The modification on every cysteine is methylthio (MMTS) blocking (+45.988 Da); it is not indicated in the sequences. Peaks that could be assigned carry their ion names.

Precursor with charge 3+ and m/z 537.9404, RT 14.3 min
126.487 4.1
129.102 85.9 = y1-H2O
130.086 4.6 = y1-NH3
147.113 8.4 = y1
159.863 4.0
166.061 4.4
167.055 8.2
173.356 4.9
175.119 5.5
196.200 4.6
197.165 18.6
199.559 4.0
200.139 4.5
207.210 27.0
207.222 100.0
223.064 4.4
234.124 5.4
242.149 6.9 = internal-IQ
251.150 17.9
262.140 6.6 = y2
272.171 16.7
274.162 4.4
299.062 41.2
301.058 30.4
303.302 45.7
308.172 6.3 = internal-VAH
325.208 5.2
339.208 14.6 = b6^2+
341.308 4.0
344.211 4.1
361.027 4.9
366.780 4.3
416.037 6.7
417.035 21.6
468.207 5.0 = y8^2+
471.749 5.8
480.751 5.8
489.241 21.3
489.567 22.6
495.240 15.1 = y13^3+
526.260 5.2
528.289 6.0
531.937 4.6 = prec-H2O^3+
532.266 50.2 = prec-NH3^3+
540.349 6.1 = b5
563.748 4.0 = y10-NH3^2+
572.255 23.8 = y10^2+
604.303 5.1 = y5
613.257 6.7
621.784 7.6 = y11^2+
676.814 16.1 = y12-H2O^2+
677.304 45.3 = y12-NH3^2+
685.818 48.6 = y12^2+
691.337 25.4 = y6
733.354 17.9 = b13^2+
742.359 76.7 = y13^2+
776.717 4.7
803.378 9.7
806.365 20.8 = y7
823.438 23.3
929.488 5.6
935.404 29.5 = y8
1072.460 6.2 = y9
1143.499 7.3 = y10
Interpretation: KIQVAHEDSGREDK
Posterior probability: 0.99
Mods: none
Elemental formula: C66H110N22O25
Bonds covered: 11 of 13
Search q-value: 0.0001
Source protein: Cullin-7 (Cul7, Q8VE73)
Position in protein: 1318-1331
Organism: Mus musculus
Measured neutral mass: 1610.799 Da
Order not shown by the fragments: G10-E12

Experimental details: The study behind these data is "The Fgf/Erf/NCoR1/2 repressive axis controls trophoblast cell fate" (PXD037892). Species of origin: Mus musculus. Conditions of this sample: strain: TSGFP trophoblast stem cell line; material: trophoblast stem cells; genotype: Tbl1x-3xFlag overexpression; treatment: PD0325901; dose: 3 µM; extract: anti-FLAG co-immunoprecipitation of nuclear extract, on-bead digest; method: Q Exactive HF. Proteolytic enzyme: trypsin. Ions fragmented via HCD.